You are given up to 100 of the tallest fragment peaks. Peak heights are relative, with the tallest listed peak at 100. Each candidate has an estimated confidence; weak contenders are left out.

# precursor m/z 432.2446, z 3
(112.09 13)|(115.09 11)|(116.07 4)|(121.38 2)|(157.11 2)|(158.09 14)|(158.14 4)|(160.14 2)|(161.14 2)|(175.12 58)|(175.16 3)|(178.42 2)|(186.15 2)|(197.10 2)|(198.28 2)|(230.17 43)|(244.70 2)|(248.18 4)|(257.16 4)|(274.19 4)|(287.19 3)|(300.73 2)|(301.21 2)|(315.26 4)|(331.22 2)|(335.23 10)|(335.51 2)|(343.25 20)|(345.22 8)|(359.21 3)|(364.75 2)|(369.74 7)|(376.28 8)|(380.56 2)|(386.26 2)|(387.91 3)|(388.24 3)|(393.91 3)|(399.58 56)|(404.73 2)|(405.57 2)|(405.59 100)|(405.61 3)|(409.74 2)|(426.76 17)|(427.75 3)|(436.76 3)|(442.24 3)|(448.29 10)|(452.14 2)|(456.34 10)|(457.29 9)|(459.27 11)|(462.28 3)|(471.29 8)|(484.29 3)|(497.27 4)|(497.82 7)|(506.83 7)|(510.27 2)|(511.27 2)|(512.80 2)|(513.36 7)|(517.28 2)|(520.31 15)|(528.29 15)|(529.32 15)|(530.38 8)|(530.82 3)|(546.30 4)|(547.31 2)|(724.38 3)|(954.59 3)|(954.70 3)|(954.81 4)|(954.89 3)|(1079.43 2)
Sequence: (tmt)-LLGRS(ph)NAVR
Assignment confidence: 50%
Could also be: (tmt)-ILGRS(ph)NAVR - 50%
Observed mass: 1293.712 Da
Peak labels for the first candidate:
112.09,immonium R-NH3
157.11,y1-H2O
158.09,y1-NH3
175.12,y1
230.17,whole tag
257.16,y2-NH3
274.19,y2
315.26,a1
335.23,b4++
343.25,b1
345.22,y3
369.74,b5-H3PO4++
399.58,precursor-H3PO4+++
426.76,b6-H3PO4++
427.75,y8-H3PO4++
442.24,y4-NH3
456.34,b2
459.27,y4
462.28,b7-H3PO4++
511.27,b7++
513.36,b3
528.29,y5-H3PO4

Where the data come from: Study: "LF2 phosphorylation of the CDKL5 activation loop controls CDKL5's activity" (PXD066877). The material is from Chlamydomonas reinhardtii. Experimental condition: method: TMT 6-plex, Q Exactive Plus. Proteolysis was carried out with trypsin. Note that fragmentation was by HCD.